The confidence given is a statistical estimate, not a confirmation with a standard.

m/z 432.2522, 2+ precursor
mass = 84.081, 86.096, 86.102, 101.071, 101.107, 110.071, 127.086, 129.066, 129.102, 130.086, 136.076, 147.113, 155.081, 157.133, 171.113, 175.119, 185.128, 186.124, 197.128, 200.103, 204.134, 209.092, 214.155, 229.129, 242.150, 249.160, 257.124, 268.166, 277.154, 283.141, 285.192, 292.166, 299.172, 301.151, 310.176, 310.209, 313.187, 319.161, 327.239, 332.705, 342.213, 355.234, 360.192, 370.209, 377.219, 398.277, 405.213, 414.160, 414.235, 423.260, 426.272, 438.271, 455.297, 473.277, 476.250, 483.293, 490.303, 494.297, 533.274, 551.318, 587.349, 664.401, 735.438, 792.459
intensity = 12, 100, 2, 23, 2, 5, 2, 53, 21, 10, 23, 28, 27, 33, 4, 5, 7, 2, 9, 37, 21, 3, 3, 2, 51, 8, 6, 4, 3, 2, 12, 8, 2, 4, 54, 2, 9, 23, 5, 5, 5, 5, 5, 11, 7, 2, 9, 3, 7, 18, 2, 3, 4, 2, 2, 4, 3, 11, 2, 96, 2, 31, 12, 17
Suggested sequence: QAGIAYLK
Reliability: more likely than not
Other candidates: QAGIALYK (less likely)
Precursor neutral mass: 862.490 Da
Fragment assignments, assuming the first:
- imm(K-NH3), 84.081
- imm(L/I), 86.096
- a1, 101.071
- imm(K), 101.107
- y1-H2O, 129.102
- y1-NH3, 130.086
- imm(Y), 136.076
- y1, 147.113
- b2, 200.103
- a3, 229.129
- internal AGI, 242.150
- b3, 257.124
- internal AGIA, 313.187
- y6 2+, 332.705
- a4, 342.213
- b4, 370.209
- internal GIAY, 405.213
- y3, 423.260
- y4, 494.297
- y6, 664.401
- y7, 735.438

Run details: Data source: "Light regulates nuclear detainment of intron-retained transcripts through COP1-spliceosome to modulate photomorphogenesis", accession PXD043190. Origin (species): Arabidopsis thaliana. Experimental condition: genotype: DCS3 overexpression (HA tag); treatment: immunoprecipitation bait DCS3 (HA tag). Proteins were digested with trypsin. Instrument: Orbitrap Fusion (fragmentation by HCD).